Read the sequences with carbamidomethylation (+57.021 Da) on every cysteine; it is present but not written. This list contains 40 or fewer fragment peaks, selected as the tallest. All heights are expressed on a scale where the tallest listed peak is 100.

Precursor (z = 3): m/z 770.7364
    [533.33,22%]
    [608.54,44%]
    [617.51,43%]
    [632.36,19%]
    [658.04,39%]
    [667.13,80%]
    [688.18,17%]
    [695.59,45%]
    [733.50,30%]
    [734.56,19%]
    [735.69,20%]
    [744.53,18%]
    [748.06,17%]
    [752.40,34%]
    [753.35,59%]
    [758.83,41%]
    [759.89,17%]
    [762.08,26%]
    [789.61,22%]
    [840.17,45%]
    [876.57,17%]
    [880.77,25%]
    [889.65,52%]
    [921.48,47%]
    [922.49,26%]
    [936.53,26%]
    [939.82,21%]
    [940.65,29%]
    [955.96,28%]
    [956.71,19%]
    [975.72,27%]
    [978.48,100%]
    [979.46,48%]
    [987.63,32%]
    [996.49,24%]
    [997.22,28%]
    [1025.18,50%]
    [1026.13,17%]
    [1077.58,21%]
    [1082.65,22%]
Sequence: LHLQTEVDPSLVGGMTVTIGDK [99%]
Mods: none
Calculated monoisotopic mass: 2309.1937 Da
Mass error: -2.7 ppm
Matched intensity: 56%
Backbone bonds with an ion: 10 of 21
Precursor neutral mass: 2309.187 Da
Assigned peaks: y5 533.33, b11^2+ 617.51, y6 632.36, b12^2+ 667.13, y14^2+ 688.18, b13^2+ 695.59, y7 733.50, b15^2+ 789.61, b16^2+ 840.17, b17^2+ 889.65, y9 921.48, y9 isotope 922.49, b8 936.53, y10 978.48, y10 isotope 979.46, b19^2+ 996.49, b20^2+ 1025.18, y11 1077.58, b21^2+ 1082.65

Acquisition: Source species: Magallana gigas. Digestion: trypsin. Fragment m/z values are accurate only to about 0.5.